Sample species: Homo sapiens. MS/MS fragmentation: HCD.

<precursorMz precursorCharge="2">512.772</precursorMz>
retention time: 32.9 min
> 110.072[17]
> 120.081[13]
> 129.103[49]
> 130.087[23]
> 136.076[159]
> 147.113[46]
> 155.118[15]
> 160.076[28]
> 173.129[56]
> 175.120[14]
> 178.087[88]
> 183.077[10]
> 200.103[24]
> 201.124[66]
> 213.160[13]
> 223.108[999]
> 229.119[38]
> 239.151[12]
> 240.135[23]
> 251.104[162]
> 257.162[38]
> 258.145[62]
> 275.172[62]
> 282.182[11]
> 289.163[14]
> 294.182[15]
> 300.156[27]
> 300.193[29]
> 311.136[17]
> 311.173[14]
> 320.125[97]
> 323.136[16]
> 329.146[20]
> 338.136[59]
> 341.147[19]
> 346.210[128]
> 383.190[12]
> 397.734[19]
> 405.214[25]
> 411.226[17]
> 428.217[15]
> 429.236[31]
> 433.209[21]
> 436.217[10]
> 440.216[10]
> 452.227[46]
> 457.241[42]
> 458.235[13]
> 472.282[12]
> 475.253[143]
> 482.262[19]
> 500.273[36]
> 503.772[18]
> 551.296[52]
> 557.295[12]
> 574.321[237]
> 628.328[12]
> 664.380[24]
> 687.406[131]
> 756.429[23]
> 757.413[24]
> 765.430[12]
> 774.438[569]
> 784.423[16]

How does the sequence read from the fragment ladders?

Precursor record: m/z 512.772 | charge 2+ | neutral mass 1023.529 Da.

y series, reading in from the C-terminus, initial value water plus a proton (19.018):
y1 147.113: +128.095 = K
y2 275.172: +128.059 = Q
y3 346.210: +71.038 = A
y4 475.253: +129.043 = E
y5 574.321: +99.068 = V
y6 687.406: +113.085 = L/I
y7 774.438: +87.032 = S
From the end of the y ladder to the whole peptide (MH+): 250.10 = maybe S + Y; order not shown

b series, N-terminal residue first, counted from a proton (1.007):
b2 251.104: +250.097 = maybe S + Y; order not shown
b3 338.136: +87.032 = S

These singly charged ions give only part of the sequence: <gap 250.097>SLVEAQK. L stands for leucine or isoleucine, which have the same mass.

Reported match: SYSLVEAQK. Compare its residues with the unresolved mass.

SY weighs 250.095, for the gap of 250.097.
The peptide's calculated mass is 1023.524 Da.

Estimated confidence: confident, 99%
Interpreted peaks:
| m/z | ion |
|---|---|
| 147.113 | y1 |
| 275.172 | y2 |
| 346.210 | y3 |
| 475.253 | y4 |
| 574.321 | y5 |
| 687.406 | y6 |
| 774.438 | y7 |
| 251.104 | b2 |
| 338.136 | b3 |
| 129.103 | y1-H2O |
| 130.087 | y1-NH3 |
| 257.162 | y2-H2O |
| 258.145 | y2-NH3 |
| 457.241 | y4-H2O |
| 557.295 | y5-NH3 |
| 756.429 | y7-H2O |
| 757.413 | y7-NH3 |
| 320.125 | b3-H2O |
| 433.209 | b4-H2O |
| 223.108 | a2 |
| 173.129 | internal SL-CO |
| 200.103 | internal AQ |
| 201.124 | internal SL |
| 213.160 | internal LV |
| 229.119 | internal VE |
| 282.182 | internal SLV-H2O |
| 300.156 | internal VEA |
| 300.193 | internal SLV |
| 311.136 | internal EAQ-H2O |
| 329.146 | internal EAQ |
| 428.217 | internal VEAQ |
| 429.236 | internal SLVE |
| 136.076 | immonium Y |